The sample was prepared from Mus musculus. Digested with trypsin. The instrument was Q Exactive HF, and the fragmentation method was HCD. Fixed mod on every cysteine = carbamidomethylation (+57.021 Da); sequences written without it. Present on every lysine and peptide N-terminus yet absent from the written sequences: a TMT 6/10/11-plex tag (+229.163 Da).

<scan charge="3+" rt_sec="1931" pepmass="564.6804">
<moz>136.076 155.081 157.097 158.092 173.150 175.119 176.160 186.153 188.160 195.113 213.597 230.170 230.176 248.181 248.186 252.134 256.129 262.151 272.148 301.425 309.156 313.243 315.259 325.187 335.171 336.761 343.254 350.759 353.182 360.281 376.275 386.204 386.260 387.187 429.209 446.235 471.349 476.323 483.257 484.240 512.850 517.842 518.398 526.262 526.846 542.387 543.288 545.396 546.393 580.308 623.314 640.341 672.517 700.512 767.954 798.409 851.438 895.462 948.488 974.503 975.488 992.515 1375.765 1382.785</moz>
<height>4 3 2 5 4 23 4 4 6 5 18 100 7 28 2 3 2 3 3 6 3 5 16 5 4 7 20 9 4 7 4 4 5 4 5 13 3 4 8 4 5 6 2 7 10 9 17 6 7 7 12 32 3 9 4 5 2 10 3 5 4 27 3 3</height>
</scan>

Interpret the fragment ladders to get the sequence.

Precursor neutral mass is 1691.019 Da (m/z 564.6804, charge state 3+).

Reading the y ions from the C-terminus, with water plus a proton (19.018) as the start:
y1 175.119: +156.101 = R
y2 262.151: +87.032 = S
y4 446.235: +184.084 = a gap that could be P + S
y5 543.288: +97.053 = P
y6 640.341: +97.053 = P
y8 798.409: +158.068 = a gap that could be A + S, or G + T
y9 895.462: +97.053 = P
y10 992.515: +97.053 = P
Beyond the last y ion, up to the whole peptide (MH+): 699.51 = a gap that could be K(+229.16) + L/I, after taking off the terminal +229.16

b series, N-terminal end first, starting from the mass of a proton (1.007):
b1 343.254: +342.247 = L/I with the terminal +229.16
b2 700.512: +357.258 = K(+229.16)

Partial sequence: LKPP[158.068]PP[184.084]SR. Leu and Ile weigh the same, so both are written L.

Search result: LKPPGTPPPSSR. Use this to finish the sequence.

158.068 = GT (calculated 158.069)
184.084 = PS (calculated 184.085)
Total: 1691.014 Da calculated, 1691.019 Da from the precursor.

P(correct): 0.99
Peak annotations: 175.119 y1, 262.151 y2, 446.235 y4, 543.288 y5, 272.148 y5 2+, 640.341 y6, 798.409 y8, 895.462 y9, 992.515 y10, 343.254 b1, 700.512 b2, 350.759 b2 2+, 476.323 b5 2+, 526.846 b6 2+, 158.092 y1-NH3, 429.209 y4-NH3, 526.262 y5-NH3, 623.314 y6-NH3, 974.503 y10-H2O, 975.488 y10-NH3, 517.842 b6-H2O 2+, 315.259 a1, 672.517 a2, 155.081 int PG, 195.113 int PP, 252.134 int PPG, 256.129 int PGT, 353.182 int PPGT, 230.170 tag ion